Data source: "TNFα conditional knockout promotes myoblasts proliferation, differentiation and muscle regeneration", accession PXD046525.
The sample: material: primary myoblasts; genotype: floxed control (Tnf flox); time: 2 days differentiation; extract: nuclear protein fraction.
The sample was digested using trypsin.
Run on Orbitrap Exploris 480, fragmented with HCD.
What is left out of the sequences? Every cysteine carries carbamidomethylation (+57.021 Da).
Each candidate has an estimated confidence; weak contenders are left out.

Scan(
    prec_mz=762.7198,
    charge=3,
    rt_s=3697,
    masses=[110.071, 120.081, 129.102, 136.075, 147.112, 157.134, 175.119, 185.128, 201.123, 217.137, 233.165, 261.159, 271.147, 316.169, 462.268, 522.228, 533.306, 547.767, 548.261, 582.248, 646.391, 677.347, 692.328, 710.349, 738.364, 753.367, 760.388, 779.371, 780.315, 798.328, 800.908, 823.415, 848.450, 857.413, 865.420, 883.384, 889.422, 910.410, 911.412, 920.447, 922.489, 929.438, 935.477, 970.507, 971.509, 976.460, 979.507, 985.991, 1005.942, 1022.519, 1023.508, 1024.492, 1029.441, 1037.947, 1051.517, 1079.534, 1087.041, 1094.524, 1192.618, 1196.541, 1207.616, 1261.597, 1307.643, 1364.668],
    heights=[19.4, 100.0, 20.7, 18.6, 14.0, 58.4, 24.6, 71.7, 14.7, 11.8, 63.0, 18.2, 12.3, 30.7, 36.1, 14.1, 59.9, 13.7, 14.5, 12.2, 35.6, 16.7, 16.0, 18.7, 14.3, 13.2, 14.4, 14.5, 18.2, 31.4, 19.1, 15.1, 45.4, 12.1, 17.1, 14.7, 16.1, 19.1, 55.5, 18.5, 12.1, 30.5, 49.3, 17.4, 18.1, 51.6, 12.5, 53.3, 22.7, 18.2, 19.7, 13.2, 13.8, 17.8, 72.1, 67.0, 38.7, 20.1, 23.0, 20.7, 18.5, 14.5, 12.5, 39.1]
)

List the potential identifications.
LAMLQEHVGN(deam)LGSSSDLASTVR [high, 99%]

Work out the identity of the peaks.
175.119 y1, 462.268 y4, 533.306 y5, 646.391 y6, 848.450 y8, 935.477 y9, 1022.519 y10, 1079.534 y11, 1192.618 y12, 1307.643 y13, 1364.668 y14, 800.908 y16(2+), 865.420 y17(2+), 985.991 y19(2+), 1051.517 y20(2+), 1087.041 y21(2+), 185.128 b2, 316.169 b3, 823.415 b7, 922.489 b8, 979.507 b9, 1094.524 b10, 547.767 b10(2+), 1207.616 b11, 920.447 y18-H2O(2+), 157.134 a2, 201.123 internal-TV, 110.071 imm. H